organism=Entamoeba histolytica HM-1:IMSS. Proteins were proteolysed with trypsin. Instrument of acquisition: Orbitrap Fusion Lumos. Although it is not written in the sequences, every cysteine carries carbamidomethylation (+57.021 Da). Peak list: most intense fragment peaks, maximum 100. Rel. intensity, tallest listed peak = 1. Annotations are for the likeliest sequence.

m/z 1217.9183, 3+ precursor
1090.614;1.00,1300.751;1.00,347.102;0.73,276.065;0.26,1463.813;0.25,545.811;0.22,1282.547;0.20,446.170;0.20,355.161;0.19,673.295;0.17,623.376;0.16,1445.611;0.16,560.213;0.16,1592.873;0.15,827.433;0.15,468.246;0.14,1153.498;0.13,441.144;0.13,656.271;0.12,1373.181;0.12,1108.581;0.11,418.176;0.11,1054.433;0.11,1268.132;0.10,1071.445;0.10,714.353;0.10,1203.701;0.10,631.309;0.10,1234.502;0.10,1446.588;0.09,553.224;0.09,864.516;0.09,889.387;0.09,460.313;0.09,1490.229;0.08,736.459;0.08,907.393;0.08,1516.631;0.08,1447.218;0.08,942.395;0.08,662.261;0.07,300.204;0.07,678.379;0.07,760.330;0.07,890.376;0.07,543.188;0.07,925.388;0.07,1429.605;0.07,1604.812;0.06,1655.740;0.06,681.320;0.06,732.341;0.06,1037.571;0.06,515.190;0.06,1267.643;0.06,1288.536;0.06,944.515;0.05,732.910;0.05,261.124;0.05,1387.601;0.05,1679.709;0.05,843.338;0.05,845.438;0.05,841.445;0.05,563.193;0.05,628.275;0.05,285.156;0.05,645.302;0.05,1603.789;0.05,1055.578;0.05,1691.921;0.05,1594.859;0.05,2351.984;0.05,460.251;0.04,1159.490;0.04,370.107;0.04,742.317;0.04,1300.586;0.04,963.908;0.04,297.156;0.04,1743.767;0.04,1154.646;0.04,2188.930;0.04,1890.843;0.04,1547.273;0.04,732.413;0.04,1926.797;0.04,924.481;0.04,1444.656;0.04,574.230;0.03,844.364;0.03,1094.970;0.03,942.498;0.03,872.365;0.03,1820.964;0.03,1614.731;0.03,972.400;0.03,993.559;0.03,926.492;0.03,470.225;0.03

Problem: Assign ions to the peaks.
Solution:
- y4, 460.313
- y5, 623.376
- y6, 736.459
- y7, 864.516
- y8, 993.559
- y9, 1090.614
- y9++, 545.811
- y10, 1203.701
- y11, 1300.751
- y12, 1463.813
- y12++, 732.413
- y14, 1691.921
- y15, 1820.964
- y21++, 1267.643
- y23++, 1373.181
- y25++, 1490.229
- y27++, 1603.789
- b2, 276.065
- b3, 347.102
- b4, 446.170
- b5, 560.213
- b6, 673.295
- b7, 760.330
- b8, 907.393
- b19, 2188.930
- b19++, 1094.970
- b20, 2351.984
- b5-NH3, 543.188
- b6-NH3, 656.271
- b7-H2O, 742.317
- b8-H2O, 889.387
- b8-NH3, 890.376
- b17-NH3++, 972.400
- a4, 418.176
- a6, 645.302
- internal-YP, 261.124
- internal-AVN, 285.156
- internal-PEQ, 355.161
- internal-IPEQ, 468.246
- internal-PEDK, 470.225
- internal-PNPED, 553.224
- internal-PEQIY, 631.309
- internal-PIPEQI, 678.379
- internal-PNPEDK, 681.320
- y12++ 13C, 732.910

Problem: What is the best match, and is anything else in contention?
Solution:
- CDAVNISFPNPEDKEDEVEYPIPEQIYTIVK (0.99)

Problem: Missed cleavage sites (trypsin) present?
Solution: 1, namely after K14.

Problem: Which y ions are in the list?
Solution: y4, y5, y6, y7, y8, y9, y10, y11, y12, y14, y15, y21, y23, y25 and y27.

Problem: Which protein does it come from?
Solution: Adenylyl cyclase-associated protein (EHI_136150, C4M295), residues 428 to 458 (other genes whose proteins hold it: 1).

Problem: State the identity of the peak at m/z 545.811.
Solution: Ion y9++ is the peak at m/z 545.811: the last 9 residues (PEQIYTIVK), charge 2+.